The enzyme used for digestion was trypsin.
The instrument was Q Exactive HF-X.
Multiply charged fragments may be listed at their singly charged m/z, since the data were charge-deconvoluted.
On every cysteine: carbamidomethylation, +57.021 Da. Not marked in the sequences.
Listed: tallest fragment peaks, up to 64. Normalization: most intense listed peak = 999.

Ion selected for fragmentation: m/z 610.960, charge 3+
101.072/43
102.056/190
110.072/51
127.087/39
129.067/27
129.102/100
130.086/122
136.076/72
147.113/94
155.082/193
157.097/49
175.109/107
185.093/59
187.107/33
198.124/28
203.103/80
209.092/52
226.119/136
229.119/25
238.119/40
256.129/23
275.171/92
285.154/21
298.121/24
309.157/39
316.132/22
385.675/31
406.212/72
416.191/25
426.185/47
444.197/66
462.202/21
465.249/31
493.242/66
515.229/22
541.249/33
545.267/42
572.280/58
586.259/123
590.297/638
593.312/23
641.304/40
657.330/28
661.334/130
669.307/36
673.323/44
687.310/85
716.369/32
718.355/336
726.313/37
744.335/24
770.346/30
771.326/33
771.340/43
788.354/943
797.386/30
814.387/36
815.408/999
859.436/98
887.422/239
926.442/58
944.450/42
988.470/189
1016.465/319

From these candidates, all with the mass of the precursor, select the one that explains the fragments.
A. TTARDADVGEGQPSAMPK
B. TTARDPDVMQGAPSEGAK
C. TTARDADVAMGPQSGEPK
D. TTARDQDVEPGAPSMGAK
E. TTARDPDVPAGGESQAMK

Choose D, TTARDQDVEPGAPSMGAK. b and y ions that find a matching peak: 7 for A, 5 for B, 4 for C, 15 for D and 3 for E.

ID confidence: almost certain, 99%
Matched peaks:
- 815.408: y9
- 788.354: b7
- 590.297: y6
- 718.355: y8
- 1016.465: b9
- 887.422: b8
- 155.082: internal-PG
- 102.056: Imm-E
- 988.470: a9
- 226.119: internal-PGA
- 661.334: y7
- 130.086: y1-NH3
- 175.109: a2
- 129.102: y1-H2O
- 147.113: y1
- 275.171: y3
- 203.103: b2
- 406.212: y4
- 493.242: y5
- 185.093: b2-H2O
- 926.442: y10-H2O
- 572.280: y6-H2O
- 673.323: b6
- 101.072: Imm-Q
- 545.267: b5
- 944.450: y10
- 238.119: y5-H2O 2+
- 127.087: internal-PG-CO
- 771.326: b7-NH3
- 385.675: b7-H2O 2+
- 770.346: b7-H2O
- 129.067: internal-GA
- 229.119: internal-VE
- 298.121: internal-PSM-H2O
- 256.129: b3-H2O
- 316.132: internal-PSM